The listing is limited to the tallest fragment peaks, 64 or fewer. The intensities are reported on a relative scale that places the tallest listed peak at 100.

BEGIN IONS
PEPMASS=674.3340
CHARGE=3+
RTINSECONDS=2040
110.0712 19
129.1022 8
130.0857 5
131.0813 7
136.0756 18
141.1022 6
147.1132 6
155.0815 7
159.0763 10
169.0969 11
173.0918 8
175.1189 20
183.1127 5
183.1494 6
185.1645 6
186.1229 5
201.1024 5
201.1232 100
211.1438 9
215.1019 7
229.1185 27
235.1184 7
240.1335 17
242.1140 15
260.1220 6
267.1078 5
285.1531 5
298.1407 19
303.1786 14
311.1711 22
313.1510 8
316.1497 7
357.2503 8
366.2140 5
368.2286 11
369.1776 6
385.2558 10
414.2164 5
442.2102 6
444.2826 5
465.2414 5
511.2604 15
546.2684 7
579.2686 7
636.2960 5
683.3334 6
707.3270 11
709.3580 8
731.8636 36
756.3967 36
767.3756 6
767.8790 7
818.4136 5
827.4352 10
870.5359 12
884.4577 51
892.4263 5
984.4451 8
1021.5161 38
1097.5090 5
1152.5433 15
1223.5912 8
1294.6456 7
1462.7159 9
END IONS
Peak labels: a2 at 201.1232; y9 at 884.4577; y10 at 1021.5161; y7 at 756.3967; y15^2+ at 731.8636; b2 at 229.1185; int(APAA) at 311.1711; y1 at 175.1189; imm. H at 110.0712; b3-H2O at 298.1407; int(APA) at 240.1335; int(SAT-H2O) at 242.1140; y11 at 1152.5433; y10^2+ at 511.2604; y2 at 303.1786; int(AP) at 169.0969; y8 at 827.4352; int(SA) at 159.0763; y15 at 1462.7159; int(PL) at 211.1438; y12 at 1223.5912; int(AT) at 173.0918; b8-H2O at 709.3580; y13 at 1294.6456; y5 at 546.2684; int(AT-H2O) at 155.0815; y16^2+ 13C at 767.8790; b3 at 316.1497; int(PAAAMH) at 579.2686; int(SA-CO) at 131.0813; b4-H2O at 369.1776; int(SAT) at 260.1220; int(AP-CO) at 141.1022; int(PL-CO) at 183.1494; y14^2+ at 683.3334; int(PAAAM) at 442.2102; y16^2+ at 767.3756; y8^2+ at 414.2164
Ranked matches:
* DLSATAPAAAMHGAPLGGEQR: 99%
Modifications: none
Mass error: +0.3 ppm
Matched intensity: 77%
Cleavages seen: 15 of 20
Precursor neutral mass: 2019.980 Da
Order not fixed by the main ion series: D1-L2, A4-T5, P15-L16, G17-E19

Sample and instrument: Recorded for this sample: run type: standard. How were the ions fragmented? By HCD. These are synthetic peptides, not a digest.